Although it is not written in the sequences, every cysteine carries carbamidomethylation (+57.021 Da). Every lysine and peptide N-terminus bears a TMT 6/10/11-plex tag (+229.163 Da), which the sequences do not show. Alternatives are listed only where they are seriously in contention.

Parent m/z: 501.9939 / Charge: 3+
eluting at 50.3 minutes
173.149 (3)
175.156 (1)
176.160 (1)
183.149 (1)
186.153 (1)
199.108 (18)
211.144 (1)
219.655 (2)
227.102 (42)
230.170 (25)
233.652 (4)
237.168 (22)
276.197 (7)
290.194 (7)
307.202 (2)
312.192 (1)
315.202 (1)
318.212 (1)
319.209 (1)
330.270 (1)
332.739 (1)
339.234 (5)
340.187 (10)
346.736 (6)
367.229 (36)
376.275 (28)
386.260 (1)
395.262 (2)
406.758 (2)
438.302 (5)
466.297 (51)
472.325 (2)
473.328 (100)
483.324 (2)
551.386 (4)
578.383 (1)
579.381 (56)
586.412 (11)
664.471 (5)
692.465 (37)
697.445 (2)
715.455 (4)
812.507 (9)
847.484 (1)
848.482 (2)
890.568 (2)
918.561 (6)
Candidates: {"HVLLPELPK": "confident, 99%"}
Modifications: only the fixed ones | Precursor mass error: +0.6 ppm | Bond coverage: 8 of 8 | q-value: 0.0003 | Order not shown by the fragments: none
Assignments: y2 473.328, b3 579.381, b2 466.297, int(PE) 227.102, b4 692.465, b1 367.229, y1 376.275, whole tag 230.170, y2^2+ 237.168, int(PE-CO) 199.108, y3 586.412, int(LPE) 340.187, y5 812.507, b3^2+ 290.194, b6 918.561, b4^2+ 346.736, a2 438.302, a4 664.471, a1 339.234, y4 715.455, b2^2+ 233.652, a3 551.386, y4-H2O 697.445, b5^2+ 395.262, a6 890.568, y5^2+ 406.758, int(LP) 211.144, int(LP-CO) 183.149, b5-H2O^2+ 386.260

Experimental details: The biological source of the sample is Rattus norvegicus. Thermal proteome profiling is applied to tissues from animals dosed with the histone deacetylase inhibitor panobinostat, and to whole blood, to map proteome-wide thermal stability and organ-specific target and off-target engagement. Samples heated across a temperature range are multiplexed with TMT10 labels, so each run holds several temperature points. Cleaved with trypsin. Instrument used: Q Exactive. Fragmentation used: HCD.